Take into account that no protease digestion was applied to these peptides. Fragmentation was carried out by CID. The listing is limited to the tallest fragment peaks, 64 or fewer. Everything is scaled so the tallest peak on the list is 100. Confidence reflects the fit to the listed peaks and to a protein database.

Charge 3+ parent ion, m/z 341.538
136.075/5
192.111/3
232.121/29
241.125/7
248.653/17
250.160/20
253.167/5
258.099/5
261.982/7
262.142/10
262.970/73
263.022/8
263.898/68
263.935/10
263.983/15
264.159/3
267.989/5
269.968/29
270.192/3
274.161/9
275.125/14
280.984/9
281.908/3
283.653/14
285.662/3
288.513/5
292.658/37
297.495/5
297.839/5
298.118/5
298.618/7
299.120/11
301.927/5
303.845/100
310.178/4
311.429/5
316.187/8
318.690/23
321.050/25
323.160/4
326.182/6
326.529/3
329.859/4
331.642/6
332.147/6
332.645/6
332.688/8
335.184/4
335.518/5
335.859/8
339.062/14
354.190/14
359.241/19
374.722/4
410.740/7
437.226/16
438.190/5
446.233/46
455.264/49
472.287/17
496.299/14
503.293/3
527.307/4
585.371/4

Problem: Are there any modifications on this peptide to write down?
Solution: Negative.

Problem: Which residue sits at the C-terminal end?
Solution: The residue is leucine or isoleucine (L/I).

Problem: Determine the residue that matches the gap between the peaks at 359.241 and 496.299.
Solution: gap=137.058; residue=histidine (H); residue mass=137.059

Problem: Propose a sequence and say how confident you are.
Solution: {"LRAWHRAL": "99%"}

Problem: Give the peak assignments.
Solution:
ion	m/z
y7^3	303.845
y7^2	455.264
y3	359.241
y4^2	248.653
y4	496.299
p-17^3	335.859
b5^2	332.688
b6^2	410.740
b2-17	253.167
b4	527.307
b4^2	264.159
b2	270.192
Probably co-isolated: HHYLRPSL (3+), giving b2 275.125, y3 316.187, b3 438.190, y4 472.287, y5 585.371